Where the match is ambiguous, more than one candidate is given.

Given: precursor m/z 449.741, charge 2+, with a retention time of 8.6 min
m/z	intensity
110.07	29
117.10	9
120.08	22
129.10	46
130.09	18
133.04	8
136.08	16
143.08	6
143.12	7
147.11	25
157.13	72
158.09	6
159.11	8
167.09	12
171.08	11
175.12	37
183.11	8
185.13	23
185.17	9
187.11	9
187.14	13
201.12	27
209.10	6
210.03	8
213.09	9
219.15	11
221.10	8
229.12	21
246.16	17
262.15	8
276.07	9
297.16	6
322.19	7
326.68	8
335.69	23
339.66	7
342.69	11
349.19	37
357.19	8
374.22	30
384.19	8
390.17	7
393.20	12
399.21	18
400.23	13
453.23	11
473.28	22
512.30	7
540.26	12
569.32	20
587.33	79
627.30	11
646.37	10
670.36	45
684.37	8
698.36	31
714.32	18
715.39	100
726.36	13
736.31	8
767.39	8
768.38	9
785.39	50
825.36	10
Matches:
- IDTGIHSR (50%)
- IDTGLHSR (50%)
Leucine and isoleucine cannot be told apart here.
Neutral mass: 897.467 Da
Assigned peaks for the first candidate:
imm H	110.07
y1-17	158.09
y1	175.12
a2	201.12
b2	229.12
y2	262.15
y6-18(2+)	326.68
y6(2+)	335.69
y7-18(2+)	384.19
y7(2+)	393.20
y3	399.21
y4	512.30
y5	569.32
y6	670.36
y7-18	767.39
y7	785.39

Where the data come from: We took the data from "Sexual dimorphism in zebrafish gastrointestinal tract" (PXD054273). The sample originates from Danio rerio. Conditions of this sample: material: gastrointestinal tract. The protein sample was treated with trypsin for digestion. Fragmentation by HCD; spectra measured on Q Exactive HF.